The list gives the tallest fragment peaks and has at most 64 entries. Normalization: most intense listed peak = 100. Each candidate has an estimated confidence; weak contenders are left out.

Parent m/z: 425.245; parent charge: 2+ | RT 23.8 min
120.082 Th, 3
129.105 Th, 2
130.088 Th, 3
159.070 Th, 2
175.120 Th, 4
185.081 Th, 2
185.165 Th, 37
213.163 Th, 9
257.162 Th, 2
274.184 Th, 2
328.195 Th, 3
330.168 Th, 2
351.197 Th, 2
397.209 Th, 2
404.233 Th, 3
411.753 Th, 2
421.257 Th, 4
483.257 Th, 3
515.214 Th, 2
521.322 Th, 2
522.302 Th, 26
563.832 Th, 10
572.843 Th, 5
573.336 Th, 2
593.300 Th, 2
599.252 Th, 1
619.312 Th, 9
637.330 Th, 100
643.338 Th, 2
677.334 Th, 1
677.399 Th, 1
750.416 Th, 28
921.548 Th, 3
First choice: VIDTFVR
ID confidence: almost certain
Theoretical neutral mass: 848.4756 Da
Backbone bonds with an ion: 6 of 6
Protein's organism: Cicer arietinum
Precursor neutral mass: 848.475 Da
Identified fragments:
120.08 → imm F
175.12 → y1+
185.17 → a2+
213.16 → b2+
257.16 → y2-NH3+
274.18 → y2+
330.17 → internal IDT
404.23 → y3-NH3+
421.26 → y3+
522.30 → y4+
619.31 → y5-H2O+
637.33 → y5+
750.42 → y6+

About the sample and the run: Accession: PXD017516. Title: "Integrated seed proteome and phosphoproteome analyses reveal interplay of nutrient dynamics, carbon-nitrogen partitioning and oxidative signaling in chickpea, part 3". Sample from Cicer arietinum. For digestion, trypsin was used. Recorded on TripleTOF 6600.